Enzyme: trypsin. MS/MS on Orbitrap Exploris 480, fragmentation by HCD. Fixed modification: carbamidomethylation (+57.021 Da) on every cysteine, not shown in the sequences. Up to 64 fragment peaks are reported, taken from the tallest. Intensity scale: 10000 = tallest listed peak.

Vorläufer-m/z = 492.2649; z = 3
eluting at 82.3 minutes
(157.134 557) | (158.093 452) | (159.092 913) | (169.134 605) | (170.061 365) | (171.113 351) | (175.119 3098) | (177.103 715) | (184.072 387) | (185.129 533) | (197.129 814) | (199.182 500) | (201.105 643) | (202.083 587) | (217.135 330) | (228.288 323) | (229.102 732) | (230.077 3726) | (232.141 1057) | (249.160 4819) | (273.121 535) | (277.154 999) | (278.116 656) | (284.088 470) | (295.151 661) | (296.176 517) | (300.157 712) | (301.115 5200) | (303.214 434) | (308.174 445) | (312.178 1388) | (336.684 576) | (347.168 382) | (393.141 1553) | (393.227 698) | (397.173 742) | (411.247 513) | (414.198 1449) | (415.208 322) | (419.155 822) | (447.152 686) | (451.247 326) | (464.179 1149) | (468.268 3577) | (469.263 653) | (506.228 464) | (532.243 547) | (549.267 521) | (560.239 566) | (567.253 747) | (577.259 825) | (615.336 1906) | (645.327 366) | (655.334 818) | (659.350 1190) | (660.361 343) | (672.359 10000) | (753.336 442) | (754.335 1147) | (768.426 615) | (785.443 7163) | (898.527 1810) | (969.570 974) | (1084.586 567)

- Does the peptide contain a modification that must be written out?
  No reportable modification.

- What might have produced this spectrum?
  1. LYNDAIIGFGVHR [99%]

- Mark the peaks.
  157.134 [internal AI-CO], 158.093 [y1-NH3], 171.113 [internal IG], 175.119 [y1], 185.129 [internal AI], 202.083 [internal ND-CO], 230.077 [internal ND], 249.160 [a2], 277.154 [b2], 278.116 [internal YN], 295.151 [y2-NH3], 300.157 [internal DAI], 301.115 [internal NDA], 308.174 [y5++], 312.178 [y2], 336.684 [y6++], 393.141 [internal YND], 393.227 [y7++], 411.247 [y3], 414.198 [internal NDAI], 451.247 [y4-NH3], 464.179 [internal YNDA], 468.268 [y4], 506.228 [b4], 549.267 [a5], 560.239 [b5-NH3], 577.259 [b5], 615.336 [y5], 655.334 [y6-NH3], 672.359 [y6], 768.426 [y7-NH3], 785.443 [y7], 898.527 [y8], 969.570 [y9], 1084.586 [y10]

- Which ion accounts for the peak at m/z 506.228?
  Identity of m/z 506.228: b4 - the first 4 residues (LYND), charge 1+.

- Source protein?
  Carboxylic ester hydrolase (692374, B2ZDZ0), residues 422 to 434 (not unique: other genes encoding it, 1).

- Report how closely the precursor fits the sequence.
  We calculate m/z 492.2649, so the error is 0.0 ppm.